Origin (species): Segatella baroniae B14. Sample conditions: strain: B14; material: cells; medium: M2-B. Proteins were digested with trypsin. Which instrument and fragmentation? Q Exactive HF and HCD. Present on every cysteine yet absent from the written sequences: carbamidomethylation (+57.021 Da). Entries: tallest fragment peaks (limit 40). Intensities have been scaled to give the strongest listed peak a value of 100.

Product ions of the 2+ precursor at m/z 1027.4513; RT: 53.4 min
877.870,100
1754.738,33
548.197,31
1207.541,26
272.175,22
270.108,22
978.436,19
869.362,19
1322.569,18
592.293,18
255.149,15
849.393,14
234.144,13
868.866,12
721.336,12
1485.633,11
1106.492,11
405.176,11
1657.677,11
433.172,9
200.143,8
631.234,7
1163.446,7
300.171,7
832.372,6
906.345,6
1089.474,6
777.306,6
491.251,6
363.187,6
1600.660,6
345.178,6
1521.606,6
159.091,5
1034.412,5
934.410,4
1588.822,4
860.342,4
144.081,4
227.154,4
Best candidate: WLPGDYDTQEQETQESK (prob. 99%)
Modifications: none | Explained intensity: 83% | Cleavages seen: 14 of 16 | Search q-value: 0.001 | Measured neutral mass: 2052.888 Da
Fragment matches: Imm-W at 159.091, y(2) at 234.144, internal PGD at 270.108, a(2) at 272.175, b(2) at 300.171, y(3)-H2O at 345.178, y(3) at 363.187, internal PGDY at 433.172, internal PGDYD at 548.197, y(5) at 592.293, y(6) at 721.336, y(7)-NH3 at 832.372, y(7) at 849.393, y(15)-H2O++ at 868.866, y(15)-NH3++ at 869.362, y(15)++ at 877.870, y(16)++ at 934.410, y(8) at 978.436, y(9)-NH3 at 1089.474, y(9) at 1106.492, y(10) at 1207.541, y(11) at 1322.569, y(12) at 1485.633, y(13) at 1600.660, y(14) at 1657.677, y(15) at 1754.738